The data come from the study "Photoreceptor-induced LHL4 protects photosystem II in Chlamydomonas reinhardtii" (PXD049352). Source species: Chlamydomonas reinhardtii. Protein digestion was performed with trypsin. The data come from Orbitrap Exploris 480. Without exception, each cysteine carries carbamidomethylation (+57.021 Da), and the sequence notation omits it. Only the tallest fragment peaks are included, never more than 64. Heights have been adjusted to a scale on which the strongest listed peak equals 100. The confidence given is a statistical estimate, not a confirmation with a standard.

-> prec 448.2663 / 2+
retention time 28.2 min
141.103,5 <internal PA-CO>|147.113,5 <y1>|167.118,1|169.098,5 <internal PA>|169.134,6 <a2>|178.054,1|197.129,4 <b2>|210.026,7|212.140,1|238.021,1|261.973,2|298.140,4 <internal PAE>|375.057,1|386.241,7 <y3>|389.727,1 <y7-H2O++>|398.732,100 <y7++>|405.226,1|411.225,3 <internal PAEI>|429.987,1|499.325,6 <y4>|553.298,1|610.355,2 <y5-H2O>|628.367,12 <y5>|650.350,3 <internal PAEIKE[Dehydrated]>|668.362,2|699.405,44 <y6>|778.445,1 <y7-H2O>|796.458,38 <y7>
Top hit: VPAEIKE[Dehydrated]K
Chance of being right: 85%
PTMs: dehydration on E7; Formula: C41H70N10O12; Precursor error: +0.6 ppm; Neutral mass: 894.518 Da